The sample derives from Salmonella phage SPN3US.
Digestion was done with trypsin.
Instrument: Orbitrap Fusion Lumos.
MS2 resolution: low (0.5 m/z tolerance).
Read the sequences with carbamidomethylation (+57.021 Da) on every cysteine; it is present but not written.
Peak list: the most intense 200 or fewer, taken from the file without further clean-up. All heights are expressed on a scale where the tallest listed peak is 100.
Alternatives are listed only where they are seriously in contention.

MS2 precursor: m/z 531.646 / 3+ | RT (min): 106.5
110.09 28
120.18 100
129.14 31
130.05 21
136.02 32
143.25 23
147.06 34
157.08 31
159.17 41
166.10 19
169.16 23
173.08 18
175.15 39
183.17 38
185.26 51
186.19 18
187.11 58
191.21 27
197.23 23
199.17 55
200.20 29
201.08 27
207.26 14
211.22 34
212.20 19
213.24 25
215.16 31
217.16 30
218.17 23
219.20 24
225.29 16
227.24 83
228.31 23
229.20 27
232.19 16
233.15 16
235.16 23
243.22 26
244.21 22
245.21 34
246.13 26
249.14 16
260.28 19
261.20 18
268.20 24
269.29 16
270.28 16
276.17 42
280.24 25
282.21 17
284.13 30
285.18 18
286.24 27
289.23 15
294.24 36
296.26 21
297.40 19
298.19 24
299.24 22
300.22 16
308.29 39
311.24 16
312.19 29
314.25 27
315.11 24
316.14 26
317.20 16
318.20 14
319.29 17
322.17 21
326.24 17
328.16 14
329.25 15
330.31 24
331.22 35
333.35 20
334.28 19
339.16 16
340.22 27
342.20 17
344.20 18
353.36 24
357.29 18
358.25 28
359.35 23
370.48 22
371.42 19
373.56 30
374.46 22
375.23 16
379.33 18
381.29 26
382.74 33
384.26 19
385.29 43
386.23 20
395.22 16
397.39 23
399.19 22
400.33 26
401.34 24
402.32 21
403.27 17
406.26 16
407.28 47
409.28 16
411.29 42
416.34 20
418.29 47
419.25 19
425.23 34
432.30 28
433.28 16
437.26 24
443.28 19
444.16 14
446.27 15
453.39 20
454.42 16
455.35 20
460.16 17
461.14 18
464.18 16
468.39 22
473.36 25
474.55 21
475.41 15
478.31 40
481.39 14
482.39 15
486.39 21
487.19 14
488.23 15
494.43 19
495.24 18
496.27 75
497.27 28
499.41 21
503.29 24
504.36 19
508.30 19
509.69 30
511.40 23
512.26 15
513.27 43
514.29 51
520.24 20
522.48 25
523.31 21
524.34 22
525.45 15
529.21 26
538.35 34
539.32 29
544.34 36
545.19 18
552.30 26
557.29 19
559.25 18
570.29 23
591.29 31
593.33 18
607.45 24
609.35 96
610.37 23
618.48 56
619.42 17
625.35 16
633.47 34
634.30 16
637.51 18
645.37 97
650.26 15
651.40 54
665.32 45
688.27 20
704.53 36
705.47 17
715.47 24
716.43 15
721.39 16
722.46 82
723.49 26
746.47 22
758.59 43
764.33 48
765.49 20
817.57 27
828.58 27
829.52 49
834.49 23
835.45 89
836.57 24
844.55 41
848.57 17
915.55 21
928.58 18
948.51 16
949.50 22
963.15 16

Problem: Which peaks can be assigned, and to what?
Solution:
- 147.06: y(1) +K
- 260.28: y(2) +L
- 473.36: y(4) +NV
- 544.34: y(5) +A
- 645.37: y(6) +T
- 758.59: y(7) +L
- 829.52: y(8) +A
- 928.58: y(9) +V
- 618.48: y(12) 2+ +PPL
- 358.25: b(3) +EDL
- 552.30: b(5) +PP
- 665.32: b(6) +L
- 764.33: b(7) +V
- 382.74: b(7) 2+
- 835.45: b(8) +A
- 418.29: b(8) 2+
- 948.51: b(9) +L
- 129.14: y(1)-H2O
- 765.49: b(7) M+1
- 836.57: b(8) M+1

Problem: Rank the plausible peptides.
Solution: EDLPPLVALTANVLK (confidence 0.99)

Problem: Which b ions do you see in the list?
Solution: b3, b5, b6, b7, b8 and b9.

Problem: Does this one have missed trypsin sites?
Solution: None present.

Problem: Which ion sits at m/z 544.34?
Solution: m/z 544.34 is labelled y(5), which refers to the last 5 residues (ANVLK), charge 1+.